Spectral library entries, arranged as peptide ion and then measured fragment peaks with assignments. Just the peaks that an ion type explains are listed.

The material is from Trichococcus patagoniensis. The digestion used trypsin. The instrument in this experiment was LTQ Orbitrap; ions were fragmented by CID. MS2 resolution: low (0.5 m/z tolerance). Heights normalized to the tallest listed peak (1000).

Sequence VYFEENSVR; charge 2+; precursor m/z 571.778
m_z=234.91 int=186 ann=a2
m_z=262.99 int=416 ann=b2
m_z=361.10 int=87 ann=y3
m_z=409.88 int=96 ann=b3
m_z=457.10 int=58 ann=y4-H2O
m_z=458.27 int=63 ann=y4-NH3
m_z=522.40 int=149 ann=y8(2+)
m_z=562.50 int=109 ann=p-H2O(2+)
m_z=604.40 int=136 ann=y5
m_z=640.26 int=89 ann=a5
m_z=733.30 int=239 ann=y6
m_z=782.27 int=107 ann=b6
m_z=880.29 int=1000 ann=y7
m_z=950.24 int=66 ann=b8-H2O
Conf.: 99%

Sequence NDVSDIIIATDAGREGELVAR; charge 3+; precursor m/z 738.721
m_z=329.26 int=89 ann=b3
m_z=637.24 int=70 ann=y12(2+)
m_z=673.06 int=65 ann=y13(2+)
m_z=721.24 int=199 ann=b14(2+)
m_z=773.23 int=42 ann=y7
m_z=785.99 int=145 ann=y15(2+) or b15(2+)
m_z=842.83 int=123 ann=y16(2+)
m_z=899.83 int=68 ann=y17(2+)
m_z=943.69 int=1000 ann=y18(2+)
m_z=992.94 int=521 ann=y19(2+)
m_z=1285.54 int=31 ann=b13
Conf.: 99%